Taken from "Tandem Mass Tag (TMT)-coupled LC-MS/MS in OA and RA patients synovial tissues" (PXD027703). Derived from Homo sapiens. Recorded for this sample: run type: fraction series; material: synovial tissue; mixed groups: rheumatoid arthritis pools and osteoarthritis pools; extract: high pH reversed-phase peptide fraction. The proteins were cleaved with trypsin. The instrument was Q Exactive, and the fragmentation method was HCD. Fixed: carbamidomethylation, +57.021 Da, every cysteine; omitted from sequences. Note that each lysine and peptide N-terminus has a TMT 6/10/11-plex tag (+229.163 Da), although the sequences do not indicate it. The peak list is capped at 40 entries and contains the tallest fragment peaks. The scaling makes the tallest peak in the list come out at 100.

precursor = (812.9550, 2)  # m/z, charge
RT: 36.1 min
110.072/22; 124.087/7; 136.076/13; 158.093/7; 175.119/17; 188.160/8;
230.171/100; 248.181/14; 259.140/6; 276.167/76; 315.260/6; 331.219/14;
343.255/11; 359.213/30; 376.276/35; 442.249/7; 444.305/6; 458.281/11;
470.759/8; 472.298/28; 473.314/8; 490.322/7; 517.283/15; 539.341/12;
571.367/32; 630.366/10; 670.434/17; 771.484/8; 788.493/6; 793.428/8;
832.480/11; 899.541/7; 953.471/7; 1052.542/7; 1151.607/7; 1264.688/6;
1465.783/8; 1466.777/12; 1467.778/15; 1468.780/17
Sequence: SAEIYPIMDK, 90%
Mods: only the fixed ones
Explained intensity: 30%
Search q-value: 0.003
Protein match: Caspase-1 (CASP1, P29466)
Location: 149-158
Measured neutral mass: 1623.895 Da
Order taken from the database: S1-E3, P6-D9
Annotation: 136.076 = imm. Y; 230.171 = whole tag; 376.276 = y1; 517.283 = b3; 630.366 = b4; 793.428 = b5; 832.480 = y5